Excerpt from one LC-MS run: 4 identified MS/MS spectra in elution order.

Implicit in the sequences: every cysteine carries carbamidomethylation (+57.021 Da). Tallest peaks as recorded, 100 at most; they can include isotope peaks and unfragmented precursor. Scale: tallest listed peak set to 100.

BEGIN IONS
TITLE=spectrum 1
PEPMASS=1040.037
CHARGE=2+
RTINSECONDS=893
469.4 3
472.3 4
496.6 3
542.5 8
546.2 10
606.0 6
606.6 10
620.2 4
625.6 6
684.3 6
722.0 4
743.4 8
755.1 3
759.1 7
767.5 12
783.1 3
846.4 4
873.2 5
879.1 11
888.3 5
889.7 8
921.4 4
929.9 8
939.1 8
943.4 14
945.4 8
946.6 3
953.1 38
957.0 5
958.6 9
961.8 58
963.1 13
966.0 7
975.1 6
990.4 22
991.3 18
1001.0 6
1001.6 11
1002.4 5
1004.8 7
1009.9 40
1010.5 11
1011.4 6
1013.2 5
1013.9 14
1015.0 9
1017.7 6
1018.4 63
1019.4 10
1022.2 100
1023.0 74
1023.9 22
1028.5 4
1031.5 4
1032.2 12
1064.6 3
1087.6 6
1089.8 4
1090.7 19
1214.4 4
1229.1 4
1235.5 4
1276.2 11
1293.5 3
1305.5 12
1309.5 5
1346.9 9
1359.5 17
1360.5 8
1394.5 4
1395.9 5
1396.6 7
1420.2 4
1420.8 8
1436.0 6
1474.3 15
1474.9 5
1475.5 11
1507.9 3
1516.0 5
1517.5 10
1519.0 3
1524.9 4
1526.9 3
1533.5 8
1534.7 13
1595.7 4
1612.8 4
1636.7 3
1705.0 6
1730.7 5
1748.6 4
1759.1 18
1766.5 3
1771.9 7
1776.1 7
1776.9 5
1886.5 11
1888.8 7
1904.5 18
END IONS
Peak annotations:
546.2 y4+
1395.9 y12+
1524.9 y13+ +E
961.8 y16++ +RLE
684.3 b5+
767.5 b13++
1776.1 b15+ +IE
1636.7 y14-NH3+
1064.6 b9-H2O+
953.1 b16++ or y16-H2O++
Top hit: RRLEEQAAQHKADIEER
How sure: 0.90
Explained intensity: 14%
Measured neutral mass: 2078.059 Da

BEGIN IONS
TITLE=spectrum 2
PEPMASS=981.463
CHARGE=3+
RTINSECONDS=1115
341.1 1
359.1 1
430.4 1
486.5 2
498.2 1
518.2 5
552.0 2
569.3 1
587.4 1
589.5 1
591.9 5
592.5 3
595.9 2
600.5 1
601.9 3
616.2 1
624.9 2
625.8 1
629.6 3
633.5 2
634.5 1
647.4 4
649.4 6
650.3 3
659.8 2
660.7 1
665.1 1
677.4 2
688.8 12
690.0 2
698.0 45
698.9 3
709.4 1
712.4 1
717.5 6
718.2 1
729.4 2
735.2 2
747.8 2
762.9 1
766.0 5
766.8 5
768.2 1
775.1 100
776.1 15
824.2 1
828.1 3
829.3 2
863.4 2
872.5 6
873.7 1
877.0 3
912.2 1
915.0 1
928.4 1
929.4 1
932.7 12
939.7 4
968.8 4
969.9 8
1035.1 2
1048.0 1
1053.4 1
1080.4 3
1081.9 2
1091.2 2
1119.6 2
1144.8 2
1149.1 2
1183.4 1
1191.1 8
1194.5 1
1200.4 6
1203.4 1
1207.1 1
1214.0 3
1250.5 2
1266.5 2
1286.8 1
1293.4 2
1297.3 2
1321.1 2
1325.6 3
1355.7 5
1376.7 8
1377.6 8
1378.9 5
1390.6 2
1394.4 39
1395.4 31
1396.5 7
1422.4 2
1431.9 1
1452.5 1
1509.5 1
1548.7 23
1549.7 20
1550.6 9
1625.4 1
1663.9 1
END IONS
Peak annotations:
518.2 y4+
647.4 y5+ +E
1200.4 y10+
649.4 y11++ +P
1394.4 y12+ +P
698.0 y12++
877.0 y15++ +KDD
717.5 b11++
1548.7 b12+ +D
775.1 b12++
968.8 b16++
1376.7 y12-H2O+
688.8 y12-H2O++
932.7 b23+++ or y23-H2O+++
1395.4 y12+ iso1
1549.7 b12+ iso1
Top hit: KVIQWCTHHKDDPPPPEDDENKEK
How sure: 0.99
Explained intensity: 61%
Measured neutral mass: 2941.367 Da

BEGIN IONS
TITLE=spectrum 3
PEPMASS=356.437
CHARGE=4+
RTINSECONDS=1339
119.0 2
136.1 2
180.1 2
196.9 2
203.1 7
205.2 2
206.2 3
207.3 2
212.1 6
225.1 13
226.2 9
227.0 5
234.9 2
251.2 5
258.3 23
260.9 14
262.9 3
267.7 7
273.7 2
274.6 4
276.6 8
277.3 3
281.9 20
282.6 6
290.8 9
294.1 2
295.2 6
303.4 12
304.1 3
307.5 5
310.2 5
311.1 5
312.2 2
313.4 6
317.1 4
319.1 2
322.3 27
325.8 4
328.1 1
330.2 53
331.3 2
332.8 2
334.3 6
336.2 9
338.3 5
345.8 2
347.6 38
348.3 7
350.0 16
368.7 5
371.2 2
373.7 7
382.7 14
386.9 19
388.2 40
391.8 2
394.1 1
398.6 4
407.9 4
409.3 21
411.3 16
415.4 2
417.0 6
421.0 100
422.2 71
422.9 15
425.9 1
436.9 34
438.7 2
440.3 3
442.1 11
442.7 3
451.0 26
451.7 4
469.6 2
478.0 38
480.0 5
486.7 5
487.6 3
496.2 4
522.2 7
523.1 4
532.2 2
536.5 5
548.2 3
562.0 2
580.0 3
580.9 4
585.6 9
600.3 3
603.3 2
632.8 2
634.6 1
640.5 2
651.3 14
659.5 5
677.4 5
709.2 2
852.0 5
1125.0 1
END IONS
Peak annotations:
409.3 y3+ +PHR
522.2 y4+ +I
330.2 y5++ +H
386.9 y6++ +I
258.3 y6+++
422.2 y7++ +A
486.7 y8++ +E
225.1 b2+ +SH
290.8 b5++ +EPE
651.3 b6+ +A
382.7 b7++ +I
294.1 y2-H2O+
478.0 y8-H2O++
336.2 b3-H2O+
442.1 b8-H2O++
281.9 y7+++ or b5-H2O++
451.0 b8++ or b4+
Top hit: SHEPEAIHIPHR
How sure: 0.99
Explained intensity: 38%
Measured neutral mass: 1421.719 Da

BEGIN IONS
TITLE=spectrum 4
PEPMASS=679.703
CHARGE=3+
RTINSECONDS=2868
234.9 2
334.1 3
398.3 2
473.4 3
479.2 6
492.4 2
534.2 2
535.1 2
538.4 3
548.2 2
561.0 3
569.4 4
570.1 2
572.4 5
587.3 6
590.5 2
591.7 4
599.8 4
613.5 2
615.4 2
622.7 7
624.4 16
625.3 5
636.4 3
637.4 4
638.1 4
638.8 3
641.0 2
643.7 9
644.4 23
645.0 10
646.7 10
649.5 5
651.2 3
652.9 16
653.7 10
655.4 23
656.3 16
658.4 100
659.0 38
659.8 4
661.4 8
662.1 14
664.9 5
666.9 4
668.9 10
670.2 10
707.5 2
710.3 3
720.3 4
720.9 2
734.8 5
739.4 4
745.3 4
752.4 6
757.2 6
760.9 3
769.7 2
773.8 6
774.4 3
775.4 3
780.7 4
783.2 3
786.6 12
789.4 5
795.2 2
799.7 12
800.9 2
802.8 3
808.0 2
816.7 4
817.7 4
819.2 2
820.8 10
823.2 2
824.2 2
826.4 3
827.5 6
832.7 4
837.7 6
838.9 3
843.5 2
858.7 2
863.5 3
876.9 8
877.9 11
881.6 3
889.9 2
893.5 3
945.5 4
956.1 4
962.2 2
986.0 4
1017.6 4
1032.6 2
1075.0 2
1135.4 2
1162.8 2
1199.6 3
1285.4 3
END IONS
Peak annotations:
624.4 y5+
752.4 y6+ +K
820.8 y14++
876.9 y15++ +I
398.3 b3+ +M(+15.99)HI
643.7 b11++
625.3 y5+ iso1
Top hit: M(+15.99)HIKSIILEGFKSYAQR
How sure: 0.99
Explained intensity: 9%
Measured neutral mass: 2036.087 Da

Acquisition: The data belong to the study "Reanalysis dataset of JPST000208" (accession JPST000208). Taxonomy: Homo sapiens. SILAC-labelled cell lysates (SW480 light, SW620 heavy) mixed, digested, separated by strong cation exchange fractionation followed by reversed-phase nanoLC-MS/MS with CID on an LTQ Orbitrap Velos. Sample conditions: material: cultured cells; health: colorectal cancer; mixed cell lines: SW480 (non-metastatic) and SW620 (metastatic). enzyme=trypsin. Instrument of acquisition: LTQ Orbitrap Velos. The fragment scans are low resolution (about ±0.5 m/z).